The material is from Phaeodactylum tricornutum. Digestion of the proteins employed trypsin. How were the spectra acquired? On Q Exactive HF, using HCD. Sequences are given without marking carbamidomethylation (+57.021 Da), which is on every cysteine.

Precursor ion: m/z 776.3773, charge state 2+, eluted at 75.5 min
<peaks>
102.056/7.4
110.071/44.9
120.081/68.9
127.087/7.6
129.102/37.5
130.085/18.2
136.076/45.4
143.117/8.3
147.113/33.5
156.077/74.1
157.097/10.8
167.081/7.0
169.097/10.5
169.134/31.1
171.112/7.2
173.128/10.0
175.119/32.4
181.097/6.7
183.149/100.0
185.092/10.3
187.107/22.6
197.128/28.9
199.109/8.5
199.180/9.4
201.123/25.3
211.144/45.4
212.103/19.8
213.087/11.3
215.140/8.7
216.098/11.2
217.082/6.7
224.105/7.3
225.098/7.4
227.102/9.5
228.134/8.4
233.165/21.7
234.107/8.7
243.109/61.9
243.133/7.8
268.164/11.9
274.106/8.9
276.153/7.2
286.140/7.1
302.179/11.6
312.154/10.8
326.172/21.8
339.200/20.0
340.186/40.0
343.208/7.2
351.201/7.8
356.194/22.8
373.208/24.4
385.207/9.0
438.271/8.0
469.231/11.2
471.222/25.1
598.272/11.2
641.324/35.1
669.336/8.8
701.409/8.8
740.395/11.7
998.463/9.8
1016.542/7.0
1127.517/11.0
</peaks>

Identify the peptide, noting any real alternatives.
{"VDPLEEEVGLDISH": "99%"}

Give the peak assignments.
102.056 (E immonium) | 110.071 (H immonium) | 156.077 (y1) | 187.107 (a2) | 225.098 (y2-H2O) | 243.109 (y2) | 286.140 (internal EVG) | 312.154 (b3) | 326.172 (internal DPL) | 340.186 (internal PLE) | 356.194 (y3) | 385.207 (internal VGLD) | 469.231 (internal PLEE) | 471.222 (y4) | 598.272 (internal PLEEE) | 641.324 (y6) | 669.336 (y12++) | 740.395 (y7) | 998.463 (y9) | 1127.517 (y10)